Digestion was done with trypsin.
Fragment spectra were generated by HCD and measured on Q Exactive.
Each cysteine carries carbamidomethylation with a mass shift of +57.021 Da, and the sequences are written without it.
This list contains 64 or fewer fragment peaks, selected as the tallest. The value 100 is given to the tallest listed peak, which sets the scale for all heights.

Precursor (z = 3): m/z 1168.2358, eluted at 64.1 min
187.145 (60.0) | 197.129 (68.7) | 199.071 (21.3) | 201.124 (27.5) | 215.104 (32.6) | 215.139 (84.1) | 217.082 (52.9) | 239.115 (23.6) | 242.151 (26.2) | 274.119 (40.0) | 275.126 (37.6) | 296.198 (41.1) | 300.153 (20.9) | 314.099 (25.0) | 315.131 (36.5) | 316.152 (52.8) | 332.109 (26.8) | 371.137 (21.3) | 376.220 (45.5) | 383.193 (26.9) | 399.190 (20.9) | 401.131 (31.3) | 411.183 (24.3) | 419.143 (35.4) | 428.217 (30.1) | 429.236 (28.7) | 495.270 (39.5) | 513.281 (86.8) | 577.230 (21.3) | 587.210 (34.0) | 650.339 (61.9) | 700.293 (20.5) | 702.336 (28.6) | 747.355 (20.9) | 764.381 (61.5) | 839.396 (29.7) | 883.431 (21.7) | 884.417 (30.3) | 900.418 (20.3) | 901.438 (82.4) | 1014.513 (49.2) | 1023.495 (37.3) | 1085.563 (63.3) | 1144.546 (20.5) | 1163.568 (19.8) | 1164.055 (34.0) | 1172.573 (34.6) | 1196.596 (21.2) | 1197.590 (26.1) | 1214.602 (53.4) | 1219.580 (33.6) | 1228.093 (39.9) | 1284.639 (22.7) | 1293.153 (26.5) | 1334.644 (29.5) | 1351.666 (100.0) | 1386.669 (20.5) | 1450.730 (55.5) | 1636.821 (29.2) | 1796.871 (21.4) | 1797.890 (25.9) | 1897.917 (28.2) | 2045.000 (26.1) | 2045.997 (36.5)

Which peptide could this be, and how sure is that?
LTVDTDSWLQGEIFTCSVVHEALHNHHTQK (secure)

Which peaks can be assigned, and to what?
376.220: y3, 513.281: y4, 650.339: y5, 764.381: y6, 901.438: y7, 1014.513: y8, 1085.563: y9, 1214.602: y10, 1351.666: y11, 1450.730: y12, 1636.821: y14, 1796.871: y15, 1897.917: y16, 2045.000: y17, 1172.573: y20^2, 1293.153: y22^2, 215.139: b2, 429.236: b4, 495.270: y4-H2O, 747.355: y6-NH3, 883.431: y7-H2O, 884.417: y7-NH3, 1196.596: y10-H2O, 1197.590: y10-NH3, 1334.644: y11-NH3, 1163.568: y20-H2O^2, 1164.055: y20-NH3^2, 1228.093: y21-NH3^2, 1284.639: y22-NH3^2, 197.129: b2-H2O, 296.198: b3-H2O, 900.418: b8-H2O, 187.145: a2, 199.071: internal-DT-H2O, 201.124: internal-TV, 215.104: internal-VD, 217.082: internal-DT, 239.115: internal-HT, 242.151: internal-LQ, 274.119: internal-SW, 275.126: internal-HH, 314.099: internal-DTD-H2O, 315.131: internal-QGE, 316.152: internal-TVD, 332.109: internal-DTD, 419.143: internal-DTDS, 428.217: internal-LQGE, 1797.890: y15 iso1, 2045.997: y17 iso1

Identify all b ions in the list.
b2 and b4.

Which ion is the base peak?
mz=1351.666; ion=y11; description=the last 11 residues (HEALHNHHTQK), charge 1+